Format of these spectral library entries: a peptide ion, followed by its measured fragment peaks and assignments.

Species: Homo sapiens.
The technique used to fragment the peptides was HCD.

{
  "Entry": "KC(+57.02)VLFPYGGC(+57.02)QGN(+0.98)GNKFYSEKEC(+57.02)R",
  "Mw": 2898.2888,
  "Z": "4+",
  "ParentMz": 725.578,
  "peak_mz": [110.071, 120.081, 129.102, 133.043, 136.075, 175.118, 178.064, 226.118, 231.149, 232.111, 233.128, 239.114, 260.106, 261.123, 275.079, 318.145, 335.149, 373.192, 377.228, 395.239, 423.233, 464.188, 501.284, 557.344, 567.585, 592.285, 617.275, 620.361, 631.262, 644.826, 648.352, 664.614, 680.337, 680.818, 703.323, 704.377, 705.401, 709.331, 721.325, 751.320, 766.840, 786.353, 788.371, 795.352, 800.341, 808.360, 818.489, 850.378, 850.871, 859.385, 869.921, 878.431, 908.472, 910.417, 917.563, 971.420, 987.907, 996.417, 1022.515, 1077.949, 1118.487, 1124.474, 1126.479, 1417.656],
  "intensity": [58, 59, 59, 29, 38, 19, 9, 10, 15, 12, 35, 10, 16, 13, 9, 11, 26, 20, 9, 9, 9, 11, 24, 9, 12, 17, 10, 12, 21, 21, 100, 9, 9, 12, 11, 21, 17, 38, 9, 32, 18, 9, 13, 59, 10, 35, 38, 11, 37, 12, 9, 71, 14, 15, 16, 36, 13, 46, 11, 19, 29, 10, 13, 12],
  "ann": ["", "immonium F", "", "immonium C(cam)", "immonium Y", "y1", "", "", "", "internal C(+57.02)V-CO", "internal PY-CO", "", "internal C(+57.02)V", "internal PY", "internal GGC(+57.02)", "internal PYG", "y2", "internal C(+57.02)VL", "", "", "", "y3", "b4", "", "", "y4", "", "a5", "", "", "b5", "y17+++", "", "y10++", "y5-H2O", "", "", "y11++", "y5", "y19+++", "y12++", "y13-H2O++", "", "y13++", "y20+++", "y6", "", "y14-H2O++", "y14-NH3++", "y14++", "", "", "b7", "", "", "y7", "y17-NH3++", "y17++", "b9", "y18++", "y8", "", "y19++", "y11"]
}
Probability correct: 99%

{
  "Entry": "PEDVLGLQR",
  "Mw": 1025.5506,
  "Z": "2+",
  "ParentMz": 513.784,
  "peak_mz": [120.081, 129.103, 175.119, 199.108, 199.181, 214.119, 227.103, 270.146, 286.151, 303.177, 342.130, 413.204, 413.259, 416.260, 441.199, 455.214, 456.259, 473.284, 504.779, 526.288, 554.283, 569.344, 586.368, 685.437, 783.441, 800.463, 813.490, 911.507, 912.498, 929.507, 939.479],
  "intensity": [1, 4, 12, 49, 1, 1, 57, 2, 3, 8, 60, 26, 1, 6, 31, 2, 3, 79, 1, 10, 12, 1, 71, 27, 1, 100, 4, 3, 2, 37, 2],
  "ann": ["", "", "y1", "a2", "", "", "b2", "", "y2-NH3", "y2", "b3", "a4", "", "y3", "b4", "", "y4-NH3", "y4", "p-H2O++", "a5", "b5", "y5-NH3", "y5", "y6", "y7-NH3", "y7", "", "", "", "y8", ""]
}
Probability correct: 99%